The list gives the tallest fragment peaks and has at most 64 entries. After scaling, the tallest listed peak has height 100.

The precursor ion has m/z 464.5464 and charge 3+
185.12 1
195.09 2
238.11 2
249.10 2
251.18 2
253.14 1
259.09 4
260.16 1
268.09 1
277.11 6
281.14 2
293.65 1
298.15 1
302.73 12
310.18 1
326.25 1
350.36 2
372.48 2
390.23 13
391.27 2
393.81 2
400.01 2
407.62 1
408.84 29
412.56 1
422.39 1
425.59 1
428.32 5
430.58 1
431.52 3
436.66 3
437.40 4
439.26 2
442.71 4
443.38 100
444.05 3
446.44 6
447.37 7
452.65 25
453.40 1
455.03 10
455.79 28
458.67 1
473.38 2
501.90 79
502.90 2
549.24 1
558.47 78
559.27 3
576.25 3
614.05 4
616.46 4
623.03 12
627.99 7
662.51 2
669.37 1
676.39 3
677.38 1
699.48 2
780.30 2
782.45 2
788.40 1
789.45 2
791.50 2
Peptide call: M(+15.99)ELGEPDESGRR, very high
PTMs: oxidation on M1
Theoretical neutral mass: 1390.6147 Da
Precursor mass error: +1.9 ppm
Cleavages seen: 6 of 11
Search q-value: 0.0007
Protein match: Glutamate synthase (NADPH/NADH) small chain (SAMN02745229_00054, A0A1M5PPK3)
Protein positions: 362-373
Marked peaks: 249.10 = a2, 259.09 = b2-H2O, 277.11 = b2, 302.73 = y5^2, 390.23 = b3, 391.27 = b3 M+1, 408.84 = y7^2, 447.37 = b4, 501.90 = y9^2, 558.47 = y10^2, 576.25 = b5, 623.03 = y11^2

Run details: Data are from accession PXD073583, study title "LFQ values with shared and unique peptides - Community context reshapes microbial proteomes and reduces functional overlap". Cell pellets sonicated, proteins separated by SDS-PAGE with in-gel digestion, or S-Trap plus basic pH reversed-phase fractionation for pairwise pellets; supernatants enriched with StrataClean beads then gel. C18 nanoLC, CID data-dependent MS/MS on LTQ Orbitrap, Velos Pro or Elite. Experimental condition: medium: YCFA medium. The digest was prepared with trypsin. The experiment used CID for fragmentation. Fragments were measured at unit resolution, so match them within 0.5 m/z.